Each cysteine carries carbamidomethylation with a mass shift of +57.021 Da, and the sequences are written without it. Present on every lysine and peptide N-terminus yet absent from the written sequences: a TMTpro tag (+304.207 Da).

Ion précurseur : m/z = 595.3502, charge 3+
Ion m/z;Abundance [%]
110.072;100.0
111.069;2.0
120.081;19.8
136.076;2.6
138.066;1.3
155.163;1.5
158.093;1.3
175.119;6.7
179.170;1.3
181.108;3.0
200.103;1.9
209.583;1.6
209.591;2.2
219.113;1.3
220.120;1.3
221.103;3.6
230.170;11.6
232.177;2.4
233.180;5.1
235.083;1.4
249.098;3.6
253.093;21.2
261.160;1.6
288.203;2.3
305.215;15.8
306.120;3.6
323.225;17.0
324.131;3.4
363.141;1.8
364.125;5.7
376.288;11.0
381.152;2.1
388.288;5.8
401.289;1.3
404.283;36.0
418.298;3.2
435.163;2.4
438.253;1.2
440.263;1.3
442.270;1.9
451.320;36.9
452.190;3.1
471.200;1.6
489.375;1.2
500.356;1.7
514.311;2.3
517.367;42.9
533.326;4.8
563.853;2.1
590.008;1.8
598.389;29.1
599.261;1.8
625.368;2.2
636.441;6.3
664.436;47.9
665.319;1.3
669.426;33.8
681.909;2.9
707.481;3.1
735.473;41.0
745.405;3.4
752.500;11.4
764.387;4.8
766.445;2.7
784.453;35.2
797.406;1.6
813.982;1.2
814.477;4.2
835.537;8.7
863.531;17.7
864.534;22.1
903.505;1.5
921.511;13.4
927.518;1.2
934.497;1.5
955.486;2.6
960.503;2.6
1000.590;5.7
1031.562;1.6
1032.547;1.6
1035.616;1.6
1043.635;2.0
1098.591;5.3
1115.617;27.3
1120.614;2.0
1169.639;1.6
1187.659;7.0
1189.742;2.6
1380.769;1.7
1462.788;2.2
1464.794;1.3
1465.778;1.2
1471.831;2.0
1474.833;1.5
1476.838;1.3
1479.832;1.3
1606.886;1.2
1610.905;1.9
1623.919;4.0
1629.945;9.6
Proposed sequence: VLFAQHDAFK [almost certain]
Theoretical neutral mass: 1783.0278 Da
Precursor mass error: +0.6 ppm
Share of listed intensity explained: 73%
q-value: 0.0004
Protein's organism: Python bivittatus
Measured neutral mass: 1783.029 Da
Fragment ions: 110.072 is imm(H), 120.081 is imm(F), 200.103 is internal AQ, 219.113 is internal FA, 253.093 is internal HD, 261.160 is internal LF, 305.215 is intact tag, 324.131 is internal HDA, 376.288 is a(1)+, 381.152 is internal QHD, 404.283 is b(1)+, 451.320 is y(1)+, 452.190 is internal AQHD, 471.200 is internal HDAF, 489.375 is a(2)+, 517.367 is b(2)+, 598.389 is y(2)+, 636.441 is a(3)+, 664.436 is b(3)+, 669.426 is y(3)+, 707.481 is a(4)+, 735.473 is b(4)+, 766.445 is y(4)-H2O+, 784.453 is y(4)+, 835.537 is a(5)+, 863.531 is b(5)+, 903.505 is y(5)-H2O+, 921.511 is y(5)+, 1000.590 is b(6)+, 1031.562 is y(6)-H2O+, 1032.547 is y(6)-NH3+, 1098.591 is b(7)-NH3+, 1115.617 is b(7)+, 1120.614 is y(7)+, 1169.639 is b(8)-NH3+, 1380.769 is y(9)+

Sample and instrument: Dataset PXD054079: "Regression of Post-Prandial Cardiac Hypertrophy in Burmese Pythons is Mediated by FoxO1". The sample was obtained from Python bivittatus. The sample: material: heart ventricle tissue; mixed: pooled feeding timepoints (TMT multiplex). Digest: trypsin. The data come from Q Exactive HF-X. These are deconvoluted peaks, so an ion of higher charge, the precursor included, can appear at its 1+ m/z.